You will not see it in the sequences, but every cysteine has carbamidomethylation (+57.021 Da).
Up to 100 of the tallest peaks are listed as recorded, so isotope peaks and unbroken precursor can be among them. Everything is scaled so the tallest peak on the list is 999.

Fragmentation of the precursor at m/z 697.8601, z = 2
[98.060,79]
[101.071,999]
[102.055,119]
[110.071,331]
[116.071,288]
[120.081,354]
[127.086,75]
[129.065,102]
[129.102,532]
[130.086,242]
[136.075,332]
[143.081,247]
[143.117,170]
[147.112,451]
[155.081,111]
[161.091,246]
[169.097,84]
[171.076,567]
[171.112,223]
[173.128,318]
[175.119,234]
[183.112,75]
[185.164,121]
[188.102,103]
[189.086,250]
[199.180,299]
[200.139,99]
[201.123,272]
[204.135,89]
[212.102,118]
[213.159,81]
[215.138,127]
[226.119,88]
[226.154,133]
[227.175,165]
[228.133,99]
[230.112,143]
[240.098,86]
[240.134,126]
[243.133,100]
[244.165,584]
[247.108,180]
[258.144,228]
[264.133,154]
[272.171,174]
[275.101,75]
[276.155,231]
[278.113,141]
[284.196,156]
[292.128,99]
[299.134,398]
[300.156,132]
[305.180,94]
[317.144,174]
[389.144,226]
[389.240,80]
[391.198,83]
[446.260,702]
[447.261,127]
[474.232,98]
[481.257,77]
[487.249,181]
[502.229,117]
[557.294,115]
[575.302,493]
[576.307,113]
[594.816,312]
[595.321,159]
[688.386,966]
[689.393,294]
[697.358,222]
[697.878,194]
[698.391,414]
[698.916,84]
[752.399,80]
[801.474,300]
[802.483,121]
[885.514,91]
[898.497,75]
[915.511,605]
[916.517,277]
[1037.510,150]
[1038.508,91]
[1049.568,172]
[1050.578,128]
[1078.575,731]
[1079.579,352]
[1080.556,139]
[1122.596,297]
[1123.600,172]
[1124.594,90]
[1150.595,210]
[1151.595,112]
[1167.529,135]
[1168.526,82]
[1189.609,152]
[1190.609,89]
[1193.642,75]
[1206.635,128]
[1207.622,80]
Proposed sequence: STQYNILEGLEK [99%]
PTMs: none; Precursor mass error: -2.3 ppm; Cleavages seen: 10 of 11; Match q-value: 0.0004; Measured neutral mass: 1393.706 Da
Annotated peaks:
- Q immonium, 101.071
- E immonium, 102.055
- y1-H2O, 129.102
- y1-NH3, 130.086
- Y immonium, 136.075
- int. GL-CO, 143.117
- y1, 147.112
- a2, 161.091
- b2-H2O, 171.076
- int. GL, 171.112
- b2, 189.086
- int. IL-CO, 199.180
- int. NI-CO, 200.139
- int. TQ-H2O, 212.102
- int. LE-CO, 215.138
- int. IL, 227.175
- int. NI, 228.133
- int. TQ, 230.112
- int. LE, 243.133
- y2-H2O, 258.144
- int. QY-CO, 264.133
- y2, 276.155
- int. YN, 278.113
- int. QY, 292.128
- b3-H2O, 299.134
- int. LEG, 300.156
- b3, 317.144
- y3, 389.240
- int. YNI, 391.198
- y4, 446.260
- y4 13C, 447.261
- y5-H2O, 557.294
- y5, 575.302
- y5 13C, 576.307
- y10-H2O++, 594.816
- y10-H2O++ 13C, 595.321
- y6, 688.386
- y6 13C, 689.393
- y7, 801.474
- y7 13C, 802.483
- y8, 915.511
- y8 13C, 916.517
- y9, 1078.575
- y9 13C, 1079.579
- y10-NH3, 1189.609
- y10-NH3 13C, 1190.609
- y10, 1206.635

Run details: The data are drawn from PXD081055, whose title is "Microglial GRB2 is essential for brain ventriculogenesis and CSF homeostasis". Sample: Mus musculus. Sample conditions: material: whole brain; genotype: wild type (Grb2 fl/fl control). Cleavage enzyme: trypsin. Which instrument and fragmentation? Q Exactive Plus and HCD.